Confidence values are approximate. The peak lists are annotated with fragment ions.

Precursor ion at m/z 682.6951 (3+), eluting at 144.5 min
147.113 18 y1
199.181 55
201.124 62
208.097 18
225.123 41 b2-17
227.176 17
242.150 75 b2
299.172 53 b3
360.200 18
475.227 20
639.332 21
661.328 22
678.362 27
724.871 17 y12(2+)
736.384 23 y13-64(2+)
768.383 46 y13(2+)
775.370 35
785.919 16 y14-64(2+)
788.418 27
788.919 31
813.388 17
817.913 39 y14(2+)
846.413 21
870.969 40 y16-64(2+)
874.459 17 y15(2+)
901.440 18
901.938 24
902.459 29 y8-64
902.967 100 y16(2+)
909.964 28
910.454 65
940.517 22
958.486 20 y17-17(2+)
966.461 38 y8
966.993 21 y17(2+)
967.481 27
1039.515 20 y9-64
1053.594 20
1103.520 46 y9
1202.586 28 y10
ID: LQGLVSFVVHSQDQIM(+15.99)TK, near certain
Mods: oxidation on M16 | Precursor mass error: +0.9 ppm | Share of listed intensity explained: 54% | Neutral mass: 2045.063 Da | Stretches of unproven order: F7-V8, S11-T17

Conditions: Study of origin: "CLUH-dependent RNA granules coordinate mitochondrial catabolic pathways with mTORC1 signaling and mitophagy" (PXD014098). Source species: Mus musculus. Sample conditions: material: primary hepatocytes; genotype: liver-specific Cluh knockout. The digest was prepared with trypsin. Acquired on Q Exactive with HCD.